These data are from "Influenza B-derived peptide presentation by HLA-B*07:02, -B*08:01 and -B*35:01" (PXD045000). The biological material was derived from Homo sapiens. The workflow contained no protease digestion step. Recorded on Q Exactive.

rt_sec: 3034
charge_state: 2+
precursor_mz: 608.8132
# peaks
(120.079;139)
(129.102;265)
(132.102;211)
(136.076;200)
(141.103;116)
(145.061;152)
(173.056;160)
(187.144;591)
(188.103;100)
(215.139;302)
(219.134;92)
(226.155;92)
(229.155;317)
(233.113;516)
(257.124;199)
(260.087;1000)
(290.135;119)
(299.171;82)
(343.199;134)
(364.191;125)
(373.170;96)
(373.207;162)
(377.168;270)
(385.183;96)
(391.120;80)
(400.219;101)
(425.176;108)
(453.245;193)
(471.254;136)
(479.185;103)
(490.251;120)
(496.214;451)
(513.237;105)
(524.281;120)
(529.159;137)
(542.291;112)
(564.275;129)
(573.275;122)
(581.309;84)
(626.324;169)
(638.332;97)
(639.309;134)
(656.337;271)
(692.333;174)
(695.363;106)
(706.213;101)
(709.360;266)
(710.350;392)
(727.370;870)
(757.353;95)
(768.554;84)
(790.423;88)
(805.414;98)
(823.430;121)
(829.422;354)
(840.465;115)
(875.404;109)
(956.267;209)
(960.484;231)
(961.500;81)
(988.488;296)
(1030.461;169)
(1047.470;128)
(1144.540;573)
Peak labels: 233.113 (y2 +DV), 290.135 (y3 +G), 377.168 (y4 +S), 490.251 (y5 +L), 215.139 (b2 +TI), 343.199 (b3 +Q), 400.219 (b4 +G), 471.254 (b5 +A), 542.291 (b6 +A), 656.337 (b7 +N), 727.370 (b8 +A), 840.465 (b9 +L), 453.245 (b5-H2O), 524.281 (b6-H2O), 638.332 (b7-H2O), 639.309 (b7-NH3), 709.360 (b8-H2O), 710.350 (b8-NH3), 823.430 (b9-NH3), 187.144 (a2), 257.124 (int. QGA), 260.087 (int. SGD), 299.171 (int. IQG), 373.170 (int. LSGD)
Best hit: TIQGAANALSGDV
How sure: high
Close rivals: TLQGAANALSGDV (very low)
The sequence fits with Ile and with Leu.
Elemental formula: C50H85N15O20
Calculated mass: 1215.6095 Da
Intensity explained: 49%
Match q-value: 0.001
Neutral mass: 1215.612 Da
Order not fixed by the main ion series: T1-I2, D12-V13